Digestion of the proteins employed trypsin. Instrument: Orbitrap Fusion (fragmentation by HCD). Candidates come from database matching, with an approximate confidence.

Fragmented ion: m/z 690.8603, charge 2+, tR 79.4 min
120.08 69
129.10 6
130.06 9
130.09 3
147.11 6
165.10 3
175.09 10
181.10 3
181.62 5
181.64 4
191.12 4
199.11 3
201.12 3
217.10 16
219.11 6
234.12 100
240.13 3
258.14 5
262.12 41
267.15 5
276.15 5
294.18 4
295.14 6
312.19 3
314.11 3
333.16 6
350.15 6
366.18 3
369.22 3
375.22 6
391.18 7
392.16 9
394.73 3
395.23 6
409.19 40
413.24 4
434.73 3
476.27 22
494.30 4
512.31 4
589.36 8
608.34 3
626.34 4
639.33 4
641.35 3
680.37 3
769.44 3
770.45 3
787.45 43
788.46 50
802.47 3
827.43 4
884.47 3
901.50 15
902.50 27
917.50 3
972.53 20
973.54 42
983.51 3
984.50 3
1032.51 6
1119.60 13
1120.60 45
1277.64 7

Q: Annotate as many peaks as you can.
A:
* 147.11 = y1
* 276.15 = y2
* 375.22 = y3
* 476.27 = y4
* 589.36 = y5
* 787.45 = y7
* 901.50 = y8
* 972.53 = y9
* 1119.60 = y10
* 262.12 = b2
* 409.19 = b3
* 129.10 = y1-H2O
* 130.09 = y1-NH3
* 258.14 = y2-H2O
* 769.44 = y7-H2O
* 884.47 = y8-NH3
* 391.18 = b3-H2O
* 392.16 = b3-NH3
* 234.12 = a2
* 181.10 = PT-H2O internal
* 191.12 = FA-CO internal
* 199.11 = PT internal
* 201.12 = TV internal
* 219.11 = FA internal
* 267.15 = FF-CO internal
* 294.18 = PTI-H2O internal
* 295.14 = FF internal
* 312.19 = PTI internal
* 333.16 = FAN internal
* 366.18 = FFA internal
* 413.24 = PTIT internal
* 512.31 = PTITV internal
* 641.35 = PTITVE internal
* 120.08 = imm F

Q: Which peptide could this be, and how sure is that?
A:
#1 NFFANPTITVEK (prob. 0.99)

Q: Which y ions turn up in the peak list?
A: y1, y2, y3, y4, y5, y7, y8, y9 and y10.

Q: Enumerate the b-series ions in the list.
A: b2 and b3.

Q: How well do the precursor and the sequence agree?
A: The theoretical value, m/z 690.8615, yields a relative error of -1.8 ppm.

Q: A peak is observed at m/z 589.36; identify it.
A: The peak at m/z 589.36 belongs to y5, i.e. the last 5 residues (ITVEK), charge 1+.